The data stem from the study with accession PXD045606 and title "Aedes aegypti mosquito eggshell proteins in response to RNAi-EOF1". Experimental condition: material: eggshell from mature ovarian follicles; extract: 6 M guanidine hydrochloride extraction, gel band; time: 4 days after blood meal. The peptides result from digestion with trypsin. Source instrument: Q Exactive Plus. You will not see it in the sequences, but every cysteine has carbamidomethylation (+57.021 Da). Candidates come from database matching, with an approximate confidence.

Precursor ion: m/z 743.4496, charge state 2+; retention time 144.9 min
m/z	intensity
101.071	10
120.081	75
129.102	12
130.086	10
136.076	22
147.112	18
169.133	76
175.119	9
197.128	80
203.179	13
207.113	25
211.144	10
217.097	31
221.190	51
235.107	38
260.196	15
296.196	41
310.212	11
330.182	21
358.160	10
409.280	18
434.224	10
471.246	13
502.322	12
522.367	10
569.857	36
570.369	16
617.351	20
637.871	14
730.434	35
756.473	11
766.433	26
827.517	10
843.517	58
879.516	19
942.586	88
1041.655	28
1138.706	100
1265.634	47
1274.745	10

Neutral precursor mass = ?
Taking the proton mass 1.00728 off the m/z and then multiplying by 2 gives 1484.885 Da.

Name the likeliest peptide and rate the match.
1. FSLPVVLLDEILK (confidence 0.99)

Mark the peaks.
1138.706 (y10), 942.586 (y8), 197.128 (int. PV), 169.133 (int. PV-CO), 120.081 (imm F), 843.517 (y7), 296.196 (int. PVV), 235.107 (b2), 569.857 (y10 2+), 730.434 (y6), 217.097 (b2-H2O), 1041.655 (y9), 207.113 (a2), 330.182 (b3-H2O), 617.351 (y5), 409.280 (int. LPVV), 147.112 (y1), 260.196 (y2), 471.246 (int. LLDE), 129.102 (y1-H2O), 502.322 (y4), 310.212 (int. LPV), 211.144 (int. LP), 358.160 (int. LDE), 130.086 (y1-NH3), 522.367 (int. PVVLL)

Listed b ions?
b2.

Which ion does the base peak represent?
Assignment for m/z 1138.706: y10, i.e. the last 10 residues (PVVLLDEILK), charge 1+.

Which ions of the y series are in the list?
y1, y2, y4, y5, y6, y7, y8, y9 and y10.

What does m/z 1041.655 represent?
For m/z 1041.655, the assignment is y9: the last 9 residues (VVLLDEILK), charge 1+.